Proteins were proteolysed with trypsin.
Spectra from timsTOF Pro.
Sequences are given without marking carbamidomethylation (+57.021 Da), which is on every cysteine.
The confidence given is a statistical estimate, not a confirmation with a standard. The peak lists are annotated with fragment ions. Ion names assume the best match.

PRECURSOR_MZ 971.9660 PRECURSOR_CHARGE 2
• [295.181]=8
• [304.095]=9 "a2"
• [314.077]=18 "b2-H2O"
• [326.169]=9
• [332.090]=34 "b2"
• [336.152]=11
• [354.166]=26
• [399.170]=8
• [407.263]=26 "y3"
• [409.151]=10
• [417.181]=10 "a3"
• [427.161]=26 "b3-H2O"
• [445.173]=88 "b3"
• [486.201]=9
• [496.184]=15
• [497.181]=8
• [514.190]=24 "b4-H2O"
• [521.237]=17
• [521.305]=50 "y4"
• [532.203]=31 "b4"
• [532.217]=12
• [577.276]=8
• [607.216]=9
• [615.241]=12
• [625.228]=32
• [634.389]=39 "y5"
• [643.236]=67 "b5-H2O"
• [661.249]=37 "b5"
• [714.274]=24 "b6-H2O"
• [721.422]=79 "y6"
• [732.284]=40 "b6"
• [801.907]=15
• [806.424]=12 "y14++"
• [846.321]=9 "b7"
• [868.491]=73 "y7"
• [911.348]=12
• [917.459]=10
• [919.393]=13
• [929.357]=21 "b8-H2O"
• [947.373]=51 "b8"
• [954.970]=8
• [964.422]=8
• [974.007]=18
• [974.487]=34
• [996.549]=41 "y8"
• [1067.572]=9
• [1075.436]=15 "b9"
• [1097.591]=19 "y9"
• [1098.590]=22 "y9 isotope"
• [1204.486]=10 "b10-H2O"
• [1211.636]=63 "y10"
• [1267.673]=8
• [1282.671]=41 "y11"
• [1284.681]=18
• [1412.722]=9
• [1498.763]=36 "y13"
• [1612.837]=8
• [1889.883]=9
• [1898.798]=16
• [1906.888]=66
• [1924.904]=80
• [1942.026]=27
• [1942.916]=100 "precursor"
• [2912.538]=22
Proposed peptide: (ac)-ECLSEANTQFSLNLFK 0.99
Monoisotopic mass: 1941.9142 Da; Precursor error: +1.7 ppm; Explained intensity: 66%